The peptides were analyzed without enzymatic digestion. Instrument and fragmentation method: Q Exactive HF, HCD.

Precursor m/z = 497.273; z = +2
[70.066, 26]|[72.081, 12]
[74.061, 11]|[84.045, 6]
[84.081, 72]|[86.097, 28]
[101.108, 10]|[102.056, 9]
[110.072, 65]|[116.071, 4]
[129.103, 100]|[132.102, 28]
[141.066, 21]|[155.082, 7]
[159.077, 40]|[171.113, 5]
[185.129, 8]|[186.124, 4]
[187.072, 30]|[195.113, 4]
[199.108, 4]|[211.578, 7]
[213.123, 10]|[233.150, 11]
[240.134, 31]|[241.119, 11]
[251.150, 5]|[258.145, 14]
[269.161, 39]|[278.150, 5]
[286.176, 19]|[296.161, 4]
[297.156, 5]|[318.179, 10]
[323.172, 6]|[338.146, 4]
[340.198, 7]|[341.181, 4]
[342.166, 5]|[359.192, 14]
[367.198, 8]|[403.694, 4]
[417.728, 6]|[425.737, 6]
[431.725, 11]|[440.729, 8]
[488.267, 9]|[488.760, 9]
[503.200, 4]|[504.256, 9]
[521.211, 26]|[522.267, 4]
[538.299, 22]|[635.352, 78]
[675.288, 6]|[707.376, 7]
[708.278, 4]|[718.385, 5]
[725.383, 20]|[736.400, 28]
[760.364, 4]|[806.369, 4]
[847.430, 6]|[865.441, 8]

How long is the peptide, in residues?
Length: 9 residues.

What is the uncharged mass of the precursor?
With 1.00728 as the proton mass, (m/z − 1.00728) × 2 = 992.531 Da.

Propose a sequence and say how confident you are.
KETPPTAHL
How sure: firm
Other contenders: -

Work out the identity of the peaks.
mz,ion
70.066,imm P
74.061,imm T
84.045,imm E-H2O
84.081,imm K-NH3
86.097,imm L/I
101.108,a1
102.056,imm E
110.072,imm H
132.102,y1
171.113,int(TP-CO)
195.113,int(PP)
199.108,int(TP)
240.134,b2-H2O
241.119,b2-NH3
251.150,y2-H2O
258.145,b2
269.161,y2
278.150,int(TPP-H2O)
296.161,int(TPP)
318.179,y6++
340.198,y3
341.181,b3-H2O
342.166,b3-NH3
359.192,b3
367.198,int(PPTA)
431.725,b8++
488.267,precursor-H2O++
488.760,precursor-NH3++
504.256,int(PPTAH)
538.299,y5
635.352,y6
707.376,b7-H2O
718.385,y7-H2O
725.383,b7
736.400,y7
847.430,y8-H2O
865.441,y8

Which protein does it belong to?
Ankyrin repeat and KH domain-containing protein 1 (ANKHD1, Q8IWZ3), residues 1551 to 1559.

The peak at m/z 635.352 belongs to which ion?
m/z 635.352, ion y6, the last 6 residues (PPTAHL), charge 1+.

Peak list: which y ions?
y1, y2, y3, y5, y6, y7 and y8.